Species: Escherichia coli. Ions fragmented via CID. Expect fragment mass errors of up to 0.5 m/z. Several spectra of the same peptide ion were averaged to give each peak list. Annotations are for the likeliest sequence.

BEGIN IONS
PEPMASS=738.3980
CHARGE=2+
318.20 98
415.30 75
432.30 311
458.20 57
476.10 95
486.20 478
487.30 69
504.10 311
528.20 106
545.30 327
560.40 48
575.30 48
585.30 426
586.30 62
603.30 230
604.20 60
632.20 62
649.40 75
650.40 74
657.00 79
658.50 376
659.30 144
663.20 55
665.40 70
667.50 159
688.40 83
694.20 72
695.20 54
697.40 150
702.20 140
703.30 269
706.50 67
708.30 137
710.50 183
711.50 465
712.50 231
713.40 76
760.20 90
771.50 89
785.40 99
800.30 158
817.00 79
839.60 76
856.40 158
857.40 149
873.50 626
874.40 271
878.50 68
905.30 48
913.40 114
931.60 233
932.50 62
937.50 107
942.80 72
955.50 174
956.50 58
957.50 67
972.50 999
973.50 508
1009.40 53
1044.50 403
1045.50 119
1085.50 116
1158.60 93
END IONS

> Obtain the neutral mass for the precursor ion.
That works out to 1474.781 Da: (m/z − 1.00728) × 2.

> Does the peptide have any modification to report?
Yes, it is modified: oxidation on M3.

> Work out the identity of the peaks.
ion	m/z
y3	318.20
y4-NH3	415.30
y4	432.30
a5	476.10
b5-H2O	486.20
b5-H2O 13C	487.30
b5	504.10
y5-NH3	528.20
y5	545.30
a6	575.30
b6-H2O	585.30
b6-H2O 13C	586.30
b6	603.30
b6 13C	604.20
y6	658.50
y12++	667.50
y13++ or a7	703.30
b8-H2O	800.30
y8-NH3	856.40
y8	873.50
y8 13C	874.40
b9-H2O	913.40
b9	931.60
b9 13C	932.50
y9-NH3	955.50
y9-NH3 13C	956.50
y9	972.50
y9 13C	973.50
b10	1044.50
b10 13C	1045.50
y10	1085.50
b11	1158.60

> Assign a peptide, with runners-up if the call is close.
AAM(+15.99)TLVQSLLNGNK (0.99)

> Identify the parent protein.
DnaA initiator-associating protein DiaA (diaA, P66817), residues 30 to 43.